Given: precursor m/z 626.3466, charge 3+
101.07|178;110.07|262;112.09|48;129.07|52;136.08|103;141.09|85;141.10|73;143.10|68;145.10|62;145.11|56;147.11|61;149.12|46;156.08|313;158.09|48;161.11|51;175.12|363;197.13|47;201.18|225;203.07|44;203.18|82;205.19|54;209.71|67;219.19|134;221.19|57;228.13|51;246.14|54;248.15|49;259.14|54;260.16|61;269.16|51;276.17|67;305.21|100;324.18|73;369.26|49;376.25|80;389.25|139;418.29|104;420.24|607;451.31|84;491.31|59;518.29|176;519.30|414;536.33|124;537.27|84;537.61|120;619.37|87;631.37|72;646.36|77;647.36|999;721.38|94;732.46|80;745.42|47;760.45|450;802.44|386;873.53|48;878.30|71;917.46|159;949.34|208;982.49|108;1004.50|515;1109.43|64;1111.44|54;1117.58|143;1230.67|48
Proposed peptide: [+304.2054]-DVQLLSDGNIELTR
Assignment confidence: about even
Close rivals: [+304.2054]-DVQLLSDGNLELTR - about even
Observed mass: 1876.018 Da
Matched peaks, assuming the first:
| m/z | ion |
|---|---|
| 647.36 | b3 |
| 420.24 | b1 |
| 1004.50 | y9 |
| 760.45 | b4 |
| 519.30 | b2 |
| 802.44 | y7 |
| 175.12 | y1 |
| 101.07 | immonium Q |
| 518.29 | y4 |
| 917.46 | y8 |
| 1117.58 | y10 |
| 389.25 | y3 |
| 619.37 | a3 |
| 732.46 | a4 |
| 631.37 | y5 |
| 276.17 | y2 |
| 491.31 | a2 |
| 259.14 | y2-17 |
| 228.13 | internal VQ |
| 112.09 | immonium R-17 |
| 873.53 | b5 |
| 158.09 | y1-17 |
| 1230.67 | y11 |
| 745.42 | y6 |
| 203.07 | internal SD |

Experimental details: Sample species: Triticum aestivum. Flag leaf protein extracted in SDS buffer, chloroform/methanol precipitated, trypsin digested, reduced/alkylated (TCEP/MMTS), iTRAQ 8-plex labelled and pooled; high-pH C18 fractionation into 12 fractions; nanoLC C18 on Q Exactive HF, data-dependent MS/MS. Recorded for this sample: strain: near-isogenic line pair qDSI.4B.1-8; material: flag leaf; time: 7 days after anthesis; fraction: 8. enzyme=trypsin. Spectra from Q Exactive HF.